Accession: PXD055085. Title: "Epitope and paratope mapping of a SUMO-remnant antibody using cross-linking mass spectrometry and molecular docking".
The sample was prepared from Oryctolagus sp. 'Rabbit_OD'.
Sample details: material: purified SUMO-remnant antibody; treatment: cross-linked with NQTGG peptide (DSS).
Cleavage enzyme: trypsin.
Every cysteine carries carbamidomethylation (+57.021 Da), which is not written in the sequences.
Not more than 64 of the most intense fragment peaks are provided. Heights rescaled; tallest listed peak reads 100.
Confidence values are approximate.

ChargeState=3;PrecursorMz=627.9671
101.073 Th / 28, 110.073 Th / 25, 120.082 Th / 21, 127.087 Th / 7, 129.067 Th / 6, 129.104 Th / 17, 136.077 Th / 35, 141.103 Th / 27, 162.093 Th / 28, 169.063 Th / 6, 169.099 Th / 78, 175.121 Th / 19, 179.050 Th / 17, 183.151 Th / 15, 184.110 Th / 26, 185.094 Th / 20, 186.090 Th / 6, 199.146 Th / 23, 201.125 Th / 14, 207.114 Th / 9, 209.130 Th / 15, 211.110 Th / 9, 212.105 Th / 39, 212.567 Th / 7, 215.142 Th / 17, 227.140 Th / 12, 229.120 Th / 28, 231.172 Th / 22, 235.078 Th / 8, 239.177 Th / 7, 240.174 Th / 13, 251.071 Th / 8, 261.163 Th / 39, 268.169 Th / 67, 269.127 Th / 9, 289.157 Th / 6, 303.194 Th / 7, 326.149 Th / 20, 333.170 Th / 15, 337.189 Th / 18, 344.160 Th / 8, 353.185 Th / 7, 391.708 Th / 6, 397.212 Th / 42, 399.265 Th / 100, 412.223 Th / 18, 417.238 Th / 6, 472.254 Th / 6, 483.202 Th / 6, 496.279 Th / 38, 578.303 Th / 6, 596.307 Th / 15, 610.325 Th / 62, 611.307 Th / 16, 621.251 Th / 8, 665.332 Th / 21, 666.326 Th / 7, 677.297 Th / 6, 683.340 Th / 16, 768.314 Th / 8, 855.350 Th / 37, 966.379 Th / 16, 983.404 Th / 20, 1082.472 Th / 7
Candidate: (+26)-VTQGTTSVVQSFNRGDC (0.90)
Neutral mass: 1880.879 Da
Annotation: y7 at 855.350, imm(Q) at 101.073, a2 at 199.146, imm(F) at 120.082, y8 at 983.404, b4 at 412.223, b3-H2O at 337.189, y1 at 179.050, y8-NH3 at 966.379, b7-H2O at 683.340, b6-H2O at 596.307, b2-H2O at 209.130, b2 at 227.140, y5 at 621.251, y6 at 768.314, y9 at 1082.472, y8-H2O^2 at 483.202